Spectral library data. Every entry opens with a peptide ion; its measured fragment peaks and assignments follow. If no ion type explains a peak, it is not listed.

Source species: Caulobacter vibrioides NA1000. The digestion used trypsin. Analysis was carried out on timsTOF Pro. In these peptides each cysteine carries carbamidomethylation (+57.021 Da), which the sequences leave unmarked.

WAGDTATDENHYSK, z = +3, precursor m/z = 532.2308
217.081;15 internal DT | 258.124;12 b2 | 397.208;14 y3 | 496.179;16 internal DENH | 534.266;34 y4
574.753;12 y10-NH3(2+) | 648.307;34 y5 | 669.286;35 y12(2+) | 704.806;26 y13(2+) | 777.354;51 y6
874.364;14 y7-H2O | 875.343;18 y7-NH3 | 892.382;98 y7 | 993.423;100 y8 | 1046.443;37 y9-H2O
1064.467;30 y9 | 1165.517;29 y10 | 1262.529;18 y11-H2O | 1319.559;24 y12-H2O | 1337.549;29 y12
1390.584;37 y13-H2O
Reliability: 99%